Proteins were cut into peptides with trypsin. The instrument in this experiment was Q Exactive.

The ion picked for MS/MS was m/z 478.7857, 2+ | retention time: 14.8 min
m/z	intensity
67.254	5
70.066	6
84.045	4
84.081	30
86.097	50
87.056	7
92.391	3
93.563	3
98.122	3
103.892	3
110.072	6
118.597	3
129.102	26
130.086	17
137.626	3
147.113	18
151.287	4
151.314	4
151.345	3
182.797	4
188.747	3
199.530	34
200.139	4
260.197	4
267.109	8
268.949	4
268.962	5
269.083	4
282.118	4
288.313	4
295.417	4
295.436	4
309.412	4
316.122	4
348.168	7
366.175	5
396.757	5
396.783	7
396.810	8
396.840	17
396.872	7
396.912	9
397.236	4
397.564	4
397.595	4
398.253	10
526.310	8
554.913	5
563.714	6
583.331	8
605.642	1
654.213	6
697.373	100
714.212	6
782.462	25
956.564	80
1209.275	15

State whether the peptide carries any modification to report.
Modifications to report: none.

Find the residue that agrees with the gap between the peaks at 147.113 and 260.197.
With a residue mass of 113.084, leucine or isoleucine (L/I) matches the gap of 113.084.

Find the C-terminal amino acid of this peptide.
The residue is lysine (K).

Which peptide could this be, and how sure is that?
1. RIQQGNIK - firm

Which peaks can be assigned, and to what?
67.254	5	none
70.066	6	none
84.045	4	Q-NH3 immonium
84.081	30	K-NH3 immonium
86.097	50	L/I immonium
87.056	7	N immonium
92.391	3	none
93.563	3	none
98.122	3	none
103.892	3	none
110.072	6	none
118.597	3	none
129.102	26	y1-H2O+
130.086	17	y1-NH3+
137.626	3	none
147.113	18	y1+
151.287	4	none
151.314	4	none
151.345	3	none
182.797	4	none
188.747	3	none
199.530	34	none
200.139	4	none
260.197	4	y2+
267.109	8	none
268.949	4	none
268.962	5	none
269.083	4	none
282.118	4	none
288.313	4	none
295.417	4	none
295.436	4	none
309.412	4	none
316.122	4	none
348.168	7	none
366.175	5	none
396.757	5	none
396.783	7	none
396.810	8	none
396.840	17	none
396.872	7	none
396.912	9	none
397.236	4	none
397.564	4	none
397.595	4	none
398.253	10	b3+
526.310	8	b4+
554.913	5	none
563.714	6	none
583.331	8	b5+
605.642	1	none
654.213	6	none
697.373	100	b6+
714.212	6	none
782.462	25	none
956.564	80	precursor+
1209.275	15	none

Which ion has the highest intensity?
The ion at m/z 697.373 is b6+, corresponding to the first 6 residues (RIQQGN), charge 1+.